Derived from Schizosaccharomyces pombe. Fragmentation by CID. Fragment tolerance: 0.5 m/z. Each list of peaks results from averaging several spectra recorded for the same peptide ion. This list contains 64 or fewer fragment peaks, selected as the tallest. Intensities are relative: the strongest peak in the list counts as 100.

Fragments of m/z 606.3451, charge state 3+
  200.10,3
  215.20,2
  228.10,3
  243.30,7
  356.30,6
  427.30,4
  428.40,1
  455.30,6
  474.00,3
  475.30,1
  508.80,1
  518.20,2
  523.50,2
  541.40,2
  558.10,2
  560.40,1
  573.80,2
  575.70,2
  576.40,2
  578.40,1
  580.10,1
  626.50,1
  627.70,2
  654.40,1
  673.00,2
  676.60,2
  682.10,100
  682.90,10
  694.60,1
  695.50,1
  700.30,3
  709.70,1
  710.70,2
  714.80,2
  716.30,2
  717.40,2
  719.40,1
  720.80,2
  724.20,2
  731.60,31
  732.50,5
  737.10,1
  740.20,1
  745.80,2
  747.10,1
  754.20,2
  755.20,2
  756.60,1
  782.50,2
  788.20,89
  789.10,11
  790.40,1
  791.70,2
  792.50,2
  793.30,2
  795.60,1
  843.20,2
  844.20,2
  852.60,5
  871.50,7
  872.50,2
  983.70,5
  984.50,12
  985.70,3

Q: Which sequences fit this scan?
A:
* LELVPDDFVYPLLRK (very high, 99%)

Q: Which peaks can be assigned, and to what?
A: 215.20: a2; 243.30: b2; 356.30: b3; 427.30: a4; 455.30: b4; 682.10: y11(2+); 731.60: y12(2+); 788.20: y13(2+); 852.60: y14(2+); 871.50: y7-NH3; 872.50: y7-NH3 13C

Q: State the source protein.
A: TBC domain-containing protein C23D3.03c (SPAC23D3.03c, Q09844), residues 382 to 396.

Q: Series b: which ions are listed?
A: b2, b3 and b4.

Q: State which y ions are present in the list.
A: y11, y12, y13 and y14.

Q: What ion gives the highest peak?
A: What appears at m/z 682.10 is y11(2+), namely the last 11 residues (PDDFVYPLLRK), charge 2+.